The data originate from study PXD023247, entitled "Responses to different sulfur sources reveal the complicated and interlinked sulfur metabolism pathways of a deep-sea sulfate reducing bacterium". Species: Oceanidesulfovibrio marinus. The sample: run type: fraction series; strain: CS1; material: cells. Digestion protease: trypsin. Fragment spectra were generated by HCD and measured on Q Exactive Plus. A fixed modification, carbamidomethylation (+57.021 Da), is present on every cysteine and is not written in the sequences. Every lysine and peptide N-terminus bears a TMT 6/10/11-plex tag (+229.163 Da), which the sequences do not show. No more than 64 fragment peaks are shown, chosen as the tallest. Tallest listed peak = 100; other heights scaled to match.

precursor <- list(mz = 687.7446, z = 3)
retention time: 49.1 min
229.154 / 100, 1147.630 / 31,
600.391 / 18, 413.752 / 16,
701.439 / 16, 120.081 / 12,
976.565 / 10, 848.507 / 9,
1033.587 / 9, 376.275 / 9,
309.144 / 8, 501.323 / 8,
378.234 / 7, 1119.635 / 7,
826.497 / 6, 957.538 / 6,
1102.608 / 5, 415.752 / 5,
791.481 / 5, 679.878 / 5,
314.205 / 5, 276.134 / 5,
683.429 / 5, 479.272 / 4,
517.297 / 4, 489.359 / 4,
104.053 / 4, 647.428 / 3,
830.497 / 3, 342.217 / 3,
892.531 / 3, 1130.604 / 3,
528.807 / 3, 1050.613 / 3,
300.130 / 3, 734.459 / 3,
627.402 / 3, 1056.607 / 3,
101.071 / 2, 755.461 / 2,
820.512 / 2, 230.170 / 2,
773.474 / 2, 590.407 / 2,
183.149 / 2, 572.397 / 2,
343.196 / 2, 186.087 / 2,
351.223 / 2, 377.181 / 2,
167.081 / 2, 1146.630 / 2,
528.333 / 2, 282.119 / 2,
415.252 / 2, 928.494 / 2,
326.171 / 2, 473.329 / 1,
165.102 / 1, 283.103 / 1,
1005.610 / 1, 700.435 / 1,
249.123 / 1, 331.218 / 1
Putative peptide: GQLVQAMVLTGSGTIK 99%
Modified residues: only the fixed ones
Formula: C85[13C]8H163N21[15N]2O26S
Error: +2.4 ppm
Bonds covered: 14 of 15
Protein match: Alpha-hydroxy-acid oxidizing protein (DQK91_06525, A0A6P1ZI89)
Taxon: Oceanidesulfovibrio marinus
Residues the ladder does not order: G1-Q2
Interpreted peaks: 101.071 [imm(Q)] | 104.053 [imm(M)] | 230.170 [intact tag] | 376.275 [y1] | 415.252 [b2] | 489.359 [y2] | 528.333 [b3] | 572.397 [y3-H2O] | 590.407 [y3] | 627.402 [b4] | 647.428 [y4] | 734.459 [y5] | 755.461 [b5] | 773.474 [y6-H2O] | 791.481 [y6] | 826.497 [b6] | 892.531 [y7] | 957.538 [b7] | 1005.610 [y8] | 1056.607 [b8]